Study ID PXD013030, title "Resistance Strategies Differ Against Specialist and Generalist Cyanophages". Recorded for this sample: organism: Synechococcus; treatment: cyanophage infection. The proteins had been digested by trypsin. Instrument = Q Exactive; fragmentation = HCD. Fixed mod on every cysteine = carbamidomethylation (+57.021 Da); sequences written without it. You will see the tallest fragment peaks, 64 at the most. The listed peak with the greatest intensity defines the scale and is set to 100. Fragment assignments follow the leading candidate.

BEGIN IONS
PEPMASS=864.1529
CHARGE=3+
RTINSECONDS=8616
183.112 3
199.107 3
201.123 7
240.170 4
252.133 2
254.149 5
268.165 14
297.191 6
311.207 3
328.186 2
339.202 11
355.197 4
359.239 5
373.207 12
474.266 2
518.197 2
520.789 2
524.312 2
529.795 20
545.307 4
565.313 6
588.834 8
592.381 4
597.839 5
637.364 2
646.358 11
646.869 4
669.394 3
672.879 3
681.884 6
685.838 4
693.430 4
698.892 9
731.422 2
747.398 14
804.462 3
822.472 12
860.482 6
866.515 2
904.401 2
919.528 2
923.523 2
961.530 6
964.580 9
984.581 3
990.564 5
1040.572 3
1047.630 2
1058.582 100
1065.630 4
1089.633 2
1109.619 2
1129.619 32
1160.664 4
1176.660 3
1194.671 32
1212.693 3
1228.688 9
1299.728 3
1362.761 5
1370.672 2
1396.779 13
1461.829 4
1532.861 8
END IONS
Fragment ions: 359.24 -> y3, 474.27 -> y4, 545.31 -> y5, 747.40 -> y7, 860.48 -> y8, 961.53 -> y9, 1058.58 -> y10, 529.80 -> y10^2, 1129.62 -> y11, 565.31 -> y11^2, 1228.69 -> y12, 1299.73 -> y13, 1396.78 -> y14, 698.89 -> y14^2, 1109.62 -> y22^2, 201.12 -> b2, 373.21 -> b4, 669.39 -> b7, 964.58 -> b10, 1065.63 -> b11, 1194.67 -> b12, 597.84 -> b12^2, 1362.76 -> b14, 681.88 -> b14^2, 1461.83 -> b15, 731.42 -> b15^2, 1532.86 -> b16, 1040.57 -> y10-H2O, 520.79 -> y10-H2O^2, 183.11 -> b2-H2O, 254.15 -> b3-H2O, 355.20 -> b4-H2O, 524.31 -> b11-H2O^2, 1176.66 -> b12-H2O, 588.83 -> b12-H2O^2, 637.36 -> b13-H2O^2, 672.88 -> b14-H2O^2, 199.11 -> int TP, 268.17 -> int PAV, 297.19 -> int PAK, 339.20 -> int PAVA, 592.38 -> int PAKPVV
Likeliest peptide: VTATPAKPVVTEPAVAPTLTTADAIR - very strong, 99%
Mods: none
Formula: C115H196N30O37
Calculated mass: 2589.4378 Da
Precursor error: -0.3 ppm
Matched intensity: 83%
Bonds covered: 16 of 25
Order taken from the database: V1-T2, A3-T4, P5-K7, P8-V10, A24-R26